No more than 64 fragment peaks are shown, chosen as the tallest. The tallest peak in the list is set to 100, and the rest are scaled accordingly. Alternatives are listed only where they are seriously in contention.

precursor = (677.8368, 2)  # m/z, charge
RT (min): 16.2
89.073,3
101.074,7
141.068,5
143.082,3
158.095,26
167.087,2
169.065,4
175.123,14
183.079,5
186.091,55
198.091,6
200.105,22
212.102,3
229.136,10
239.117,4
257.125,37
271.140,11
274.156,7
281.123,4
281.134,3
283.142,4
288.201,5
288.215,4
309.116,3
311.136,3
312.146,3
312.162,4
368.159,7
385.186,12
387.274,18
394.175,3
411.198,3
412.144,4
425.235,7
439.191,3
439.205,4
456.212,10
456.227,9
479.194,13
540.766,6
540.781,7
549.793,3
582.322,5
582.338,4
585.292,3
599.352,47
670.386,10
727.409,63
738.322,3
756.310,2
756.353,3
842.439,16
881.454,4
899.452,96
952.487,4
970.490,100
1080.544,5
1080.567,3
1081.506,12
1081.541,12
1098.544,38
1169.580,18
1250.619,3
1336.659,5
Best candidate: NAAQAGDGAPDVIR
Est. probability: 99%
PTMs: none | Calculated monoisotopic mass: 1353.6637 Da | Bonds covered: 10 of 13 | Measured neutral mass: 1353.659 Da | Residues whose order the peaks leave open: N1-A2, P10-D11, I13-R14
Assigned peaks: y2+ 288.201, y3+ 387.274, y5+ 599.352, y6+ 670.386, y7+ 727.409, y8+ 842.439, y9+ 899.452, y10+ 970.490, y11+ 1098.544, y12+ 1169.580, y12++ 585.292, b2+ 186.091, b3+ 257.125, b4+ 385.186, b5+ 456.227, y5-NH3+ 582.322, y9-H2O+ 881.454, y10-H2O+ 952.487, y11-H2O+ 1080.544, y11-NH3+ 1081.541, y11-H2O++ 540.781, b3-H2O+ 239.117, b4-NH3+ 368.159, b5-NH3+ 439.191, b9-H2O+ 738.322, a2+ 158.095, AA internal 143.082, AAQ internal 271.140

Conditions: The analysed material came from Streptomyces globisporus. Conditions of this sample: material: mycelium; setting: rhizosphere isolate of wild medicinal plants; medium: ISP-4 broth; time: 3 days growth; extract: intracellular proteins, tryptic digest. The proteins were cleaved with trypsin. The data come from TripleTOF 5600.